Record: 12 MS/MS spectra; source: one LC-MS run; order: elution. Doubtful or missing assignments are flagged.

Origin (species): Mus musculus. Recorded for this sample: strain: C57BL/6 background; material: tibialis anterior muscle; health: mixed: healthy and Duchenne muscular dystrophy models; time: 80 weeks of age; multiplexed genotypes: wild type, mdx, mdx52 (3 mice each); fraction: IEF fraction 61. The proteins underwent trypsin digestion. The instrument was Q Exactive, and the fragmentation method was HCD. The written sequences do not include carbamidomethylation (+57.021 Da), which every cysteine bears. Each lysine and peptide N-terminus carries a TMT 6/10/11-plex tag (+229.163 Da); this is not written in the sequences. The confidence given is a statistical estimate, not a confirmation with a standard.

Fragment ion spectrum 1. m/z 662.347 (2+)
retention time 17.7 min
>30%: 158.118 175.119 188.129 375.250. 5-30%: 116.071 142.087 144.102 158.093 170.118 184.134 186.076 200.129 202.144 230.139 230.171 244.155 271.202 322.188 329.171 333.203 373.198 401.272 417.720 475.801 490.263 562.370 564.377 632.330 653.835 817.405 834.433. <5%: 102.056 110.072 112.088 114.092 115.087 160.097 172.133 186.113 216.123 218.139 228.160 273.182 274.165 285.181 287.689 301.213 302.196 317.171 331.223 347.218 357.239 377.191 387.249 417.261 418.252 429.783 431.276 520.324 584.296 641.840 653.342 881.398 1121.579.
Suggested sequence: GRFEDVSER
Match probability: 90%
Other possibilities: none in contention
Modifications: only the fixed ones; Molecular formula: C53[13C]4H91N16[15N]O19; Neutral mass: 1322.679 Da
Peak annotations: immonium E 102.056, immonium R-NH3 112.088, y1-NH3 158.093, y1 175.119, intact tag 230.171, b5^2+ 417.720, y4 490.263, a3 562.370, parent-H2O^2+ 653.342, parent-NH3^2+ 653.835, b5-NH3 817.405, b5 834.433, y7 881.398

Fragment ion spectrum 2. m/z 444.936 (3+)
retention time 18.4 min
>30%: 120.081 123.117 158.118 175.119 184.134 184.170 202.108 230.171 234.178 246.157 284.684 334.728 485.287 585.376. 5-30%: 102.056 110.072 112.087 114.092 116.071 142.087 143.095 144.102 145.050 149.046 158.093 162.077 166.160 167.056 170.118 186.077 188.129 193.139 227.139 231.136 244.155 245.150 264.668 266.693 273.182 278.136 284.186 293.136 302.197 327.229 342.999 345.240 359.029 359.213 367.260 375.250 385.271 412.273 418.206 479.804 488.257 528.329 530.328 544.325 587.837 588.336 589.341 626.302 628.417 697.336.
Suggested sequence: no reliable match
Neutral mass: 1331.786 Da

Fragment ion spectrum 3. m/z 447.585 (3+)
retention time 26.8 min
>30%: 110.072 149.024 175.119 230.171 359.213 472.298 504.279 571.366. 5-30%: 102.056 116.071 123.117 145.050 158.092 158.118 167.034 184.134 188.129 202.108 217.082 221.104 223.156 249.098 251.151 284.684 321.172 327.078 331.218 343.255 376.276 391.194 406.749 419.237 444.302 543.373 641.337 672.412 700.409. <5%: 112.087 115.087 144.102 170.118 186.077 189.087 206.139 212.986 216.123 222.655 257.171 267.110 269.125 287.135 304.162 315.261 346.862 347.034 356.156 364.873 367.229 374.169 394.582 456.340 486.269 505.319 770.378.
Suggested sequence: EIVEHLSER
Match probability: 99%
Other possibilities: none in contention
Modifications: only the fixed ones; Molecular formula: C55[13C]4H98N15[15N]O19; Neutral mass: 1339.733 Da
Peak annotations: immonium E 102.056, immonium H 110.072, immonium R-NH3 112.087, y1-NH3 158.092, y1 175.119, int(SE-CO) 189.087, int(SE) 217.082, int(HL-CO) 223.156, intact tag 230.171, int(EH-H2O) 249.098, int(HL) 251.151, int(EH) 267.110, y2-NH3 287.135, y2 304.162, y5^2+ 321.172, a1 331.218, b1 359.213, y3-NH3 374.169, y3 391.194, b5^2+ 419.237, a2 444.302, b2 472.298, y4-H2O 486.269, y4 504.279, a3 543.373, b3 571.366, y5 641.337, a4 672.412, b4 700.409, y6 770.378

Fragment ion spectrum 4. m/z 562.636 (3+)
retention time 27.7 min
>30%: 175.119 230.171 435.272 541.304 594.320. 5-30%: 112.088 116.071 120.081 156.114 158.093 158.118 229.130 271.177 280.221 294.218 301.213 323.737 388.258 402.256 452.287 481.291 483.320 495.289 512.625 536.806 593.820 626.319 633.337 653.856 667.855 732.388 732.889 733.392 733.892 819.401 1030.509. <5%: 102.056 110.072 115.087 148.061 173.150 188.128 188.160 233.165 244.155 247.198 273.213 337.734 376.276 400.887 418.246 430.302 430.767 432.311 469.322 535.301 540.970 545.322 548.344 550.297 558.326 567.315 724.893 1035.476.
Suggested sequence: KSEGEM[Oxidation]DFLR
Match probability: 99%
Other possibilities: none in contention
Modifications: oxidation on M6; Molecular formula: C67[13C]8H122N16[15N]2O23S; Protein match: Eukaryotic translation initiation factor 3 subunit L (Eif3l, Q8QZY1); Neutral mass: 1684.886 Da
Peak annotations: immonium E 102.056, immonium R-NH3 112.088, immonium F 120.081, y1-NH3 158.093, y1 175.119, intact tag 230.171, y2-NH3 271.177, b1^2+ 294.218, b2^2+ 337.734, b3^2+ 402.256, y3-NH3 418.246, b4^2+ 430.767, y3 435.272, b5^2+ 495.289, parent-CH4SO^3+ 541.304, y4 550.297, b7^2+ 626.319, y5-CH4SO 633.337, y7-CH4SO 819.401, y9-CH4SO 1035.476

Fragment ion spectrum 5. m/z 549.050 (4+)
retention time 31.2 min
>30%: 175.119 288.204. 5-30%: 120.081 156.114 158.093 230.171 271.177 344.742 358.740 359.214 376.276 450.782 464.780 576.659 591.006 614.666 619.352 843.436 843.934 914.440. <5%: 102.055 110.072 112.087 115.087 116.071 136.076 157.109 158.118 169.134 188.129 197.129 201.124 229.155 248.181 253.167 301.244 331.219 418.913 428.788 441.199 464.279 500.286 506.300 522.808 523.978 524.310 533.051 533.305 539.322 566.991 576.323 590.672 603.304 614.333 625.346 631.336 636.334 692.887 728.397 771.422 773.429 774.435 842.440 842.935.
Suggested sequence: EKPDM[Oxidation]SRFPVEDIR
Match probability: 99%
Other possibilities: none in contention
Modifications: oxidation on M5; Molecular formula: C90[13C]8H159N23[15N]2O29S; Protein match: Translation factor Guf1, mitochondrial (Guf1, Q8C3X4); Neutral mass: 2192.171 Da
Peak annotations: immonium E 102.055, immonium R-NH3 112.087, immonium F 120.081, y1-H2O 157.109, y1-NH3 158.093, int(PV-CO) 169.134, y1 175.119, int(PV) 197.129, intact tag 230.171, y2-NH3 271.177, y2 288.204, a1 331.219, b2^2+ 358.740, b1 359.214, int(PVED) 441.199, b4^2+ 464.780, parent-CH4SO^4+ 533.051, parent-CH4SO^4+ iso1 533.305, y6 728.397

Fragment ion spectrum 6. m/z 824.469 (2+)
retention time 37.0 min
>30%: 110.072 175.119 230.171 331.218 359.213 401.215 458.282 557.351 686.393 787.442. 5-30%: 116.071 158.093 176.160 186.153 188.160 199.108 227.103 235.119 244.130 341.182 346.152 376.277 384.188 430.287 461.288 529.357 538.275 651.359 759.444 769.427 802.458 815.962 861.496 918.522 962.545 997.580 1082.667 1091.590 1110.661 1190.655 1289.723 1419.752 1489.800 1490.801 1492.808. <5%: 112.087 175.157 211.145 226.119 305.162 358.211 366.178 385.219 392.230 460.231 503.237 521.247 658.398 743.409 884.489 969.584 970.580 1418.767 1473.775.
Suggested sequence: EVVETPLLHPER
Match probability: 99%
Other possibilities: none in contention
Modifications: only the fixed ones; Molecular formula: C71[13C]4H123N18[15N]O22; Protein match: 26S proteasome regulatory subunit 7 (Psmc2, P46471); Neutral mass: 1646.923 Da
Peak annotations: immonium H 110.072, immonium R-NH3 112.087, y1-NH3 158.093, y1 175.119, int(TP) 199.108, int(PL) 211.145, int(PE) 227.103, intact tag 230.171, int(HP) 235.119, a1 331.218, b1 359.213, y3-NH3 384.188, y3 401.215, a2 430.287, b2 458.282, int(PLLH) 461.288, y4-NH3 521.247, a3 529.357, y4 538.275, b3 557.351, y5 651.359, a4 658.398, b4 686.393, a5 759.444, b5-H2O 769.427, b5 787.442, parent-NH3^2+ 815.962, y7 861.496, b6 884.489, y8 962.545, a7 969.584, a7 iso1 970.580, b7 997.580, a8 1082.667, y9 1091.590, b8 1110.661, y10 1190.655, y11 1289.723

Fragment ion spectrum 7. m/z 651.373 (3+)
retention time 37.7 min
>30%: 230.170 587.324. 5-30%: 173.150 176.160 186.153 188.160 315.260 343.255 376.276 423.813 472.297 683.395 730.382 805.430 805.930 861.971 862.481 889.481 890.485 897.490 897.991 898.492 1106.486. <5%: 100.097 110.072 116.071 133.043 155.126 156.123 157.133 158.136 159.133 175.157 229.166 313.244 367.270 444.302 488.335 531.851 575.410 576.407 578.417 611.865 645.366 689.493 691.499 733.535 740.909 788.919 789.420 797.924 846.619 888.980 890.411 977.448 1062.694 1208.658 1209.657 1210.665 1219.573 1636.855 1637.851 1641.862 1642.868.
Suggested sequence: LEDECTELKK
Match probability: 99%
Other possibilities: none in contention
Modifications: only the fixed ones; Molecular formula: C76[13C]12H149N16[15N]3O27S; Protein match: Myosin-7B (Myh7b, A2AQP0); Neutral mass: 1951.097 Da
Peak annotations: immonium C(cam) 133.043, intact tag 230.170, a1 315.260, b1 343.255, y2^2+ 367.270, y1 376.276, y3^2+ 423.813, a2 444.302, b2 472.297, y4^2+ 488.335, b3 587.324, parent-H2O^3+ 645.366, y7^2+ 683.395, y2 733.535, y8^2+ 740.909, b9^2+ 788.919, b9^2+ iso1 789.420, y9^2+ 805.430, y9^2+ iso1 805.930, y3 846.619, b6 977.448, b7 1106.486, b8 1219.573

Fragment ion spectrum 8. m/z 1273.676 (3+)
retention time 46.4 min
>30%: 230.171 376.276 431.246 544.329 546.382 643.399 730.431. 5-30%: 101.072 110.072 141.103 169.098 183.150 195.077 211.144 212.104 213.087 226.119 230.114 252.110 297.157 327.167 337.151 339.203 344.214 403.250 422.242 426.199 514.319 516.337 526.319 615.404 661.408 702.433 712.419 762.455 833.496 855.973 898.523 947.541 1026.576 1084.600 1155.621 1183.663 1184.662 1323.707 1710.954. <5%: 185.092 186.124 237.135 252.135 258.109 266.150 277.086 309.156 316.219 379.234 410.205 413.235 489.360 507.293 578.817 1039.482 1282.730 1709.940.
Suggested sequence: NSLVSPAQEPAPLQTAM[Oxidation]EPQTTVVHNATDGIK
Match probability: 99%
Other possibilities: none in contention
Modifications: oxidation on M17; Molecular formula: C159[13C]8H274N42[15N]2O55S; Protein match: Calcium/calmodulin-dependent protein kinase type II subunit gamma (Camk2g, Q923T9); Neutral mass: 3818.006 Da
Peak annotations: immonium Q 101.072, immonium H 110.072, int(PA-CO) 141.103, int(PA) 169.098, int(PL-CO) 183.150, int(SP) 185.092, int(PL) 211.144, int(QT-H2O) 212.104, int(PQ) 226.119, int(QT) 230.114, intact tag 230.171, int(VH) 237.135, int(HN) 252.110, int(QE) 258.109, int(PAP) 266.150, int(M[Oxidation]E) 277.086, int(PAQ) 297.157, int(PQT-H2O) 309.156, a1 316.219, int(PQT) 327.167, int(PLQ) 339.203, b1 344.214, y1 376.276, int(PAPL) 379.234, a2 403.250, b2-H2O 413.235, int(PAQE) 426.199, b2 431.246, y2 489.360, int(PAPLQ) 507.293, a3 516.337, b3-H2O 526.319, b3 544.329, y3 546.382, a4 615.404, b4 643.399, y4 661.408, a5 702.433, b5-H2O 712.419, b5 730.431, y5 762.455, y6 833.496, b7 898.523, y7 947.541, b8 1026.576, y8 1084.600, b9 1155.621, y9 1183.663, y10 1282.730, b11 1323.707, y14 1709.940, y14 iso1 1710.954

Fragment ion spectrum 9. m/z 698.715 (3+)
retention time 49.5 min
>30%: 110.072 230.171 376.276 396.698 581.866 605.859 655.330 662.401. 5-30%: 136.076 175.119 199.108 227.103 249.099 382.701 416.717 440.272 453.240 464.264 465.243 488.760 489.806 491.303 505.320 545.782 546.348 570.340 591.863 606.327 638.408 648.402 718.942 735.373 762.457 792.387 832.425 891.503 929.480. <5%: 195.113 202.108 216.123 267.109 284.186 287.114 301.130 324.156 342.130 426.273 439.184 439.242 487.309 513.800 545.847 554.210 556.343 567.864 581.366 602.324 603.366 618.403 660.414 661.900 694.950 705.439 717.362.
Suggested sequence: FYDHLANLEGSLEK
Match probability: 99%
Other possibilities: none in contention
Modifications: only the fixed ones; Molecular formula: C90[13C]8H150N20[15N]2O28; Protein match: NFX1-type zinc finger-containing protein 1 (Znfx1, Q8R151); Neutral mass: 2093.123 Da
Peak annotations: immonium H 110.072, immonium Y 136.076, intact tag 230.171, y1 376.276, b4^2+ 396.698, b5^2+ 453.240, y2-H2O 487.309, b6^2+ 488.760, y2 505.320, b7^2+ 545.782, b8^2+ 602.324, y3 618.403, b3 655.330, y4 705.439, y5 762.457, b4 792.387, y6 891.503

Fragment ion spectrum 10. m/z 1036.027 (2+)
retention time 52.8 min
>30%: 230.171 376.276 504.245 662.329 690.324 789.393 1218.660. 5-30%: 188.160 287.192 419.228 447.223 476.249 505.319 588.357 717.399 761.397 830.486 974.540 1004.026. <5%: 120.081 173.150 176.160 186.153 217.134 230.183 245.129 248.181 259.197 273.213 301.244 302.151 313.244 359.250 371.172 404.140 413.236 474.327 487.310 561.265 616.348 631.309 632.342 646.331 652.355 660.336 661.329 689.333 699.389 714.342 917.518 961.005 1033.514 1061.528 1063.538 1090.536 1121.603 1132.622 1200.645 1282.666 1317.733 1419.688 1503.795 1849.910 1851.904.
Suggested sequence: GCGWVPFGSLEM[Oxidation]EK
Match probability: 99%
Other possibilities: none in contention
Modifications: oxidation on M12; Molecular formula: C87[13C]8H145N19[15N]2O26S2; Protein match: Nebulin (Neb, A0A571BF58); Neutral mass: 2070.039 Da
Peak annotations: immonium F 120.081, int(PF-CO) 217.134, intact tag 230.171, int(PF) 245.129, a1 259.197, b1 287.192, int(PFG) 302.151, y1-NH3 359.250, y1 376.276, int(CGW) 404.140, a2 419.228, b2 447.223, a3 476.249, y2-H2O 487.310, b3 504.245, y2 505.319, y3-CH4SO 588.357, int(PFGSLE) 631.309, y3 652.355, a4 662.329, b4 690.324, y4-CH4SO 717.399, a5 761.397, b5 789.393, y5-CH4SO 830.486, y6-CH4SO 917.518, y7-CH4SO 974.540, parent-CH4SO^2+ 1004.026, b7 1033.514, b8 1090.536, y8-CH4SO 1121.603, y9-CH4SO 1218.660, y9 1282.666, y10-CH4SO 1317.733, b11 1419.688

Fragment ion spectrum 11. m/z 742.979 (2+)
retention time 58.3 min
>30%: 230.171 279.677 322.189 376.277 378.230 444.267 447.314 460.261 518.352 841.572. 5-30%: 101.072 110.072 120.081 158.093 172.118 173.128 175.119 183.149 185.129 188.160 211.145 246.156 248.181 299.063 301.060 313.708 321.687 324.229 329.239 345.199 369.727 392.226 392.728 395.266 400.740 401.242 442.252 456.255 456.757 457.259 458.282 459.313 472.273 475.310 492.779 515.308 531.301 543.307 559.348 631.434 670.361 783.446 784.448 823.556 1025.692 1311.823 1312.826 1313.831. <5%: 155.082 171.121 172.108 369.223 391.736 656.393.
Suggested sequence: not identified
Neutral mass: 1483.943 Da

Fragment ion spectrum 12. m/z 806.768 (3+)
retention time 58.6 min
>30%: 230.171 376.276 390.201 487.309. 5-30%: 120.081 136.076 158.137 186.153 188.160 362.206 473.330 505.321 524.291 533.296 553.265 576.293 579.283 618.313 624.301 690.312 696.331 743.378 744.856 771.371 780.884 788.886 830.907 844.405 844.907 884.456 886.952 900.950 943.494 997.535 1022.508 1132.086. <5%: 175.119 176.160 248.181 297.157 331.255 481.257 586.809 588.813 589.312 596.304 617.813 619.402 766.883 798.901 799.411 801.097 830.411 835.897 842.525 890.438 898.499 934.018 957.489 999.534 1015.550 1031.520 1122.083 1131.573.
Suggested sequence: unknown
Neutral mass: 2417.282 Da